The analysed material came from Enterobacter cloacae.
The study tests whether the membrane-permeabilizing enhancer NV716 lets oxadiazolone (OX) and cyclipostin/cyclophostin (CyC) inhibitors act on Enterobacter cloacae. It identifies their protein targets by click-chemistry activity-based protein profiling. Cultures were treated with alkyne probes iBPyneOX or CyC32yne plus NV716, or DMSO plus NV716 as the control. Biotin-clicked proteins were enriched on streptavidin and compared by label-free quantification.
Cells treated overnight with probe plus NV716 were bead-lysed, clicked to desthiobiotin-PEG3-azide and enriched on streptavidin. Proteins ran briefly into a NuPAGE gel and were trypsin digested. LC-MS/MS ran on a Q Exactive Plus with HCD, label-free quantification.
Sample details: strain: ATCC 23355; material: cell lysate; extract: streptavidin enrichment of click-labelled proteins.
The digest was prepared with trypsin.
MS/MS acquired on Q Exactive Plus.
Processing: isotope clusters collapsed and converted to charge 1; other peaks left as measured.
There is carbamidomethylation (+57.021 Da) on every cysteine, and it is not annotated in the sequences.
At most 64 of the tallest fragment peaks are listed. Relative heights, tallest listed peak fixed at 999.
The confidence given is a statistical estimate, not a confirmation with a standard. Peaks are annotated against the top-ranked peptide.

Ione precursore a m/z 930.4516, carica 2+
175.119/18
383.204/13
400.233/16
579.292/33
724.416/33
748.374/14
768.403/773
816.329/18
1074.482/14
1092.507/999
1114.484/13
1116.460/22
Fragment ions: y1 = 175.119 | b9-H2O = 1074.482
Interpretation: (ac)-MSNTHLHNDVLFPHR, possible, 60%
Observed mass: 1858.889 Da